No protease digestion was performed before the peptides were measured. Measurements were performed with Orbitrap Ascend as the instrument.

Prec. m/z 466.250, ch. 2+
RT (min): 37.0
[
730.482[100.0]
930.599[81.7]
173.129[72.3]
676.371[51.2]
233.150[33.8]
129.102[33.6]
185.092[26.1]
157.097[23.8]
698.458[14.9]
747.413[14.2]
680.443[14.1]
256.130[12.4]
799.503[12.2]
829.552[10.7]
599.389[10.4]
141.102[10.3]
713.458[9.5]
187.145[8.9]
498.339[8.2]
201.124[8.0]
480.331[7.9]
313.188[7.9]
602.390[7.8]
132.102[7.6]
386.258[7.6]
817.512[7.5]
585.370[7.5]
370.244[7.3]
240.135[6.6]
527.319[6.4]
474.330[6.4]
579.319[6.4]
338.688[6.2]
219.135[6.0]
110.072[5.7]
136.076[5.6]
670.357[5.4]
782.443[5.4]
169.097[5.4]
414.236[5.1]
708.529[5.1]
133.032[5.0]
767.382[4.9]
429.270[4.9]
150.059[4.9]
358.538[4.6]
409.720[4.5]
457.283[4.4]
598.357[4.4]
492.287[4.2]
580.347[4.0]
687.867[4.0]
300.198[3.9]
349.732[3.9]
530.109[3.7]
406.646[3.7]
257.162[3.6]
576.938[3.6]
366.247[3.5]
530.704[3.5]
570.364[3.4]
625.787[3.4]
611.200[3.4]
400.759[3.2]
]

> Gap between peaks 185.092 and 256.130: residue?
Observed difference: 71.038. Matching residue: alanine (A). Residue mass: 71.037.

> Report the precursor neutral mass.
930.485 Da, from (m/z − 1.00728) × 2.

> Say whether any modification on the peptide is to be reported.
The answer is no.

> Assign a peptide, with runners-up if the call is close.
SPAPSKTLM
Match confidence: confident, 99%

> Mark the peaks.
150.059  y1
157.097  a2
185.092  b2
256.130  b3
338.688  y6^2
492.287  y4
579.319  y5
676.371  y6
747.413  y7
782.443  b8

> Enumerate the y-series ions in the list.
y1, y4, y5, y6 and y7.

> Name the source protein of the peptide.
Nuclear factor NF-kappa-B p105 subunit (NFKB1, P19838), residues 851 to 859.

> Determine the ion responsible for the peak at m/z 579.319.
The peak at m/z 579.319 is y5: the last 5 residues (SKTLM), charge 1+.